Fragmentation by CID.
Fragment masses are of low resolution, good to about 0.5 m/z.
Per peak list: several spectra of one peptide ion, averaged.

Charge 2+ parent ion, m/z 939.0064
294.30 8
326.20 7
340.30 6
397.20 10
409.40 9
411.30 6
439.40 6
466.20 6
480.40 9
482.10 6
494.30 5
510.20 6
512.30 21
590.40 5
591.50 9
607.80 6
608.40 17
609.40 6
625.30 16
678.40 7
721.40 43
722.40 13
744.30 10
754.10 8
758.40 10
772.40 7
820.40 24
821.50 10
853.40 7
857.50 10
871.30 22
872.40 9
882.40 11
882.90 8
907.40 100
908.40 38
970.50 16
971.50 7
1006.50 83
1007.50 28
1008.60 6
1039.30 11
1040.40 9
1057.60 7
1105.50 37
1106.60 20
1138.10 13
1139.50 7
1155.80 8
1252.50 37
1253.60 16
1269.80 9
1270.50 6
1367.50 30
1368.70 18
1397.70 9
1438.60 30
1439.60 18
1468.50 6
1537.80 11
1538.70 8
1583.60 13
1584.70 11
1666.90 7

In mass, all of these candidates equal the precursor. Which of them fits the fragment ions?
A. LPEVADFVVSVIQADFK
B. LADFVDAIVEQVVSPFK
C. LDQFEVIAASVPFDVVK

Selected: A, LPEVADFVVSVIQADFK. The b and y ions that match come to 27 for A, 4 for B and 3 for C.

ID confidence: firm, 99%
Ions assigned:
294.30 → y2
480.40 → y4
608.40 → y5
721.40 → y6
820.40 → y7
907.40 → y8
1006.50 → y9
1105.50 → y10
1252.50 → y11
1367.50 → y12
1438.60 → y13
1537.80 → y14
1666.90 → y15
882.40 → y16²⁺
340.30 → b3
439.40 → b4
510.20 → b5
625.30 → b6
772.40 → b7
871.30 → b8
970.50 → b9
1057.60 → b10
1269.80 → b12
1397.70 → b13
1468.50 → b14
1583.60 → b15
590.40 → y5-H2O
754.10 → b7-H2O
853.40 → b8-H2O
1139.50 → b11-NH3
411.30 → a4
482.10 → a5
744.30 → a7
609.40 → y5+i
722.40 → y6+i
821.50 → y7+i
872.40 → b8+i
908.40 → y8+i
971.50 → b9+i
1007.50 → y9+i
1106.60 → y10+i
1253.60 → y11+i
1368.70 → y12+i
1439.60 → y13+i
1538.70 → y14+i
1584.70 → b15+i